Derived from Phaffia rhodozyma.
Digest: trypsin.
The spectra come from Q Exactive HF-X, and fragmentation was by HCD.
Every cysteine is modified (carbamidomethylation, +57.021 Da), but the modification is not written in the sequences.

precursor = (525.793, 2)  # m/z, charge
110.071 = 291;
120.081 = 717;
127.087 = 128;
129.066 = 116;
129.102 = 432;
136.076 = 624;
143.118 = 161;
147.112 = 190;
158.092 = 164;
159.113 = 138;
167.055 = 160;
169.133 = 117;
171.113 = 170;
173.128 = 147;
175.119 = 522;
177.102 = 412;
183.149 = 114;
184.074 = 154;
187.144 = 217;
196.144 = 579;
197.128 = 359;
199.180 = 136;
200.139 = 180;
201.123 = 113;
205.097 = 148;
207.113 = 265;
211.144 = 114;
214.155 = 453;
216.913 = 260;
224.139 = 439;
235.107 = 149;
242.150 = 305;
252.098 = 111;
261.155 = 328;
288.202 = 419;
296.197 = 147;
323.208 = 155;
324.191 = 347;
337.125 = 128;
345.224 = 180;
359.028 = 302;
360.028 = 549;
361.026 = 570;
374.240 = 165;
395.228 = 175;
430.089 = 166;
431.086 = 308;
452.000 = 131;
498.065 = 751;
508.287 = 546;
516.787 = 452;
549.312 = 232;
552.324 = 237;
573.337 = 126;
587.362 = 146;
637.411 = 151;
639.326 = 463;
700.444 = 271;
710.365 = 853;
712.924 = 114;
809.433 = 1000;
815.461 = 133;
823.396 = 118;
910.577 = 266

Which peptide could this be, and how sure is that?
QLVAMYLGR - 99%

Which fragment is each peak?
136.076 imm. Y; 158.092 y1-17; 175.119 y1; 214.155 a2; 224.139 b2-18; 242.150 b2; 323.208 b3-18; 324.191 b3-17; 345.224 y3; 395.228 b4-17; 508.287 y4; 516.787 prec-18(2+); 639.326 y5; 710.365 y6; 809.433 y7

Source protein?
Heat shock protein (A0A0F7SR66), residues 117 to 125.

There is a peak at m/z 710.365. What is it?
The m/z 710.365 peak is y6, meaning the last 6 residues (AMYLGR), charge 1+.

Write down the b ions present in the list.
b2.